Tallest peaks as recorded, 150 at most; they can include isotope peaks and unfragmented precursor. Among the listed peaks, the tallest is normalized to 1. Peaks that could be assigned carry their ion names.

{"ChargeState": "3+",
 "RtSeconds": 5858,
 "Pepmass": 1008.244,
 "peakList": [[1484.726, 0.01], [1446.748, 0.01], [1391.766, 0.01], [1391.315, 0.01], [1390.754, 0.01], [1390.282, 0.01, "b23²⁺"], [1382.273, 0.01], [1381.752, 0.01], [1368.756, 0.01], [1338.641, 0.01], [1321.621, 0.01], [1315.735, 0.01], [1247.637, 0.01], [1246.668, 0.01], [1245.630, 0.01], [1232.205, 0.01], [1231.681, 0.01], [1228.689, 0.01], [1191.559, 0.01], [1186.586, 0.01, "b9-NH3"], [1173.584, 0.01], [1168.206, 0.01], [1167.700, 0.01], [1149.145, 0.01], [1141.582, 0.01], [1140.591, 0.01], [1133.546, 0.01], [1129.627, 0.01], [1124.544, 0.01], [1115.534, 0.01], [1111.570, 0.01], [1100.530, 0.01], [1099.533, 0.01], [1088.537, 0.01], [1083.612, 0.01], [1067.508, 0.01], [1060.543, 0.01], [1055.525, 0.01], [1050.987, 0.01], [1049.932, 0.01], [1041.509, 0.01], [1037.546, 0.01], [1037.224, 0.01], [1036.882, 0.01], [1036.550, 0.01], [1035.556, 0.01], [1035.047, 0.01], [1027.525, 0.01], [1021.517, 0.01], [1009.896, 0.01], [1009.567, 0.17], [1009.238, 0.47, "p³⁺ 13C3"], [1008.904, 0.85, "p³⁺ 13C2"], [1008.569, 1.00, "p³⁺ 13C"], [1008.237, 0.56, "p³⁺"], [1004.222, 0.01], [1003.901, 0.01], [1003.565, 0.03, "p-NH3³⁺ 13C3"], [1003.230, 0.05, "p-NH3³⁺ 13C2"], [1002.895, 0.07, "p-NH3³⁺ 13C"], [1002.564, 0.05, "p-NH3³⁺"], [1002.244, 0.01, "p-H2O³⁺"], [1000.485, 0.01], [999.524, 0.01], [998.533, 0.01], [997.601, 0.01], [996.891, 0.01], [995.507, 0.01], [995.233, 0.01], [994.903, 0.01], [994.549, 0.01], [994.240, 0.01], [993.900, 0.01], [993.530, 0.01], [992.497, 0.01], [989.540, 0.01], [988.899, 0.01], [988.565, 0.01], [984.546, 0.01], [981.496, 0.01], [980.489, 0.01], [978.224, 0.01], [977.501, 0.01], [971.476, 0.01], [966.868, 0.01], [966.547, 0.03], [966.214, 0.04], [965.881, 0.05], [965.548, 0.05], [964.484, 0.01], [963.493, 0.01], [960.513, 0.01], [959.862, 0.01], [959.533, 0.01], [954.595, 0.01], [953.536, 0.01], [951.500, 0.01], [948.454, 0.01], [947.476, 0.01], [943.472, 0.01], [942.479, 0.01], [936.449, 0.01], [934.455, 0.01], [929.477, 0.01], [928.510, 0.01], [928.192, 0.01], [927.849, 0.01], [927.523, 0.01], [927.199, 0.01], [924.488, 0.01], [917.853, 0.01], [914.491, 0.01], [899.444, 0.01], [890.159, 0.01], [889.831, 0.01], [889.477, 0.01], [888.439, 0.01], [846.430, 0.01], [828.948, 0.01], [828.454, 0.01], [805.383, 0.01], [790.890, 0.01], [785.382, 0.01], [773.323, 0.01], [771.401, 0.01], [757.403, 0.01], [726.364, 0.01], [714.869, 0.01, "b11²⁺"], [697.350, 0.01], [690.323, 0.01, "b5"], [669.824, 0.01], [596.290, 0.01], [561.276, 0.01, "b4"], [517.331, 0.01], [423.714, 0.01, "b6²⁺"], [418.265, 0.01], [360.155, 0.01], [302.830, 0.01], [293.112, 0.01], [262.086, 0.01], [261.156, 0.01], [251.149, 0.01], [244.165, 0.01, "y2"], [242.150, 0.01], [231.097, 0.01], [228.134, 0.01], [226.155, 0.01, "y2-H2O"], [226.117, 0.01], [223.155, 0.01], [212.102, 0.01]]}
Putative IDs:
- FQREERPLFPQILATIELLQRSLPK [high, 90%]
Formula: C139H228N38O37 | Backbone bonds with an ion: 5 of 24 | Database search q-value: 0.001 | From protein: Serine/threonine-protein kinase A-Raf (Araf, P04627) | Location: 550-574 | Residues the ladder does not order: F1-E4, P7-Q11, I12-L23, P24-K25

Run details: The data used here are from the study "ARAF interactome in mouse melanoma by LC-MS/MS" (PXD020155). The biological material was derived from Mus musculus. Sample details: strain: NRAS-mutated mouse melanoma cells; material: cultured melanoma cells; medium: HAM F-12 with 10% fetal bovine serum; extract: anti-ARAF immunoprecipitation, on-bead tryptic digest. Protease: trypsin. The measurements used Q Exactive HF-X as the mass spectrometer and HCD for fragmentation.